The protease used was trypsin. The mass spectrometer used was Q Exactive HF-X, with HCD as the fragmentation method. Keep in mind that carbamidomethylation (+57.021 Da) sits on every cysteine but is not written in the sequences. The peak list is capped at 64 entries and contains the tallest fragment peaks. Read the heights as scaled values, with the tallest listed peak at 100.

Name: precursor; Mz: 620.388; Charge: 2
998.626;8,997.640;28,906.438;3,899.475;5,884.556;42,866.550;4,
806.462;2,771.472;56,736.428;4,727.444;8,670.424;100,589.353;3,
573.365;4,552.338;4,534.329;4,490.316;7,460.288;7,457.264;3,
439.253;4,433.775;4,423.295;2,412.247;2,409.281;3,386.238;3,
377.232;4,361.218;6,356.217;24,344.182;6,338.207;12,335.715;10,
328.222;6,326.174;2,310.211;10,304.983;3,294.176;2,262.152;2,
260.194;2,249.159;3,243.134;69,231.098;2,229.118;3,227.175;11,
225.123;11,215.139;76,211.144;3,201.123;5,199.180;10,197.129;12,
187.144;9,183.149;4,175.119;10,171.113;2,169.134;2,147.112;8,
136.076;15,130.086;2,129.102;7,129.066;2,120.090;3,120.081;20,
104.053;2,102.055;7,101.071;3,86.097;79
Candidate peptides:
1. ELLLTPLVVSR [confident, 99%]
Bond coverage: 8 of 10 | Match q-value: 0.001 | Precursor neutral mass: 1238.761 Da | Order not fixed by the main ion series: E1-L2, P6-L7
Labelled peaks: 86.097 immonium L/I; 102.055 a1; 175.119 y1; 183.149 internal PL-CO; 199.180 internal LL-CO; 211.144 internal PL; 215.139 a2; 225.123 b2-H2O; 227.175 internal LL; 243.134 b2; 262.152 y2; 310.211 internal PLV; 328.222 a3; 335.715 y6²⁺; 338.207 b3-H2O; 356.217 b3; 361.218 y3; 377.232 y7-H2O²⁺; 386.238 y7²⁺; 409.281 internal PLVV; 433.775 y8-H2O²⁺; 460.288 y4; 490.316 y9-H2O²⁺; 552.338 b5-H2O; 670.424 y6; 771.472 y7; 866.550 y8-H2O; 884.556 y8; 997.640 y9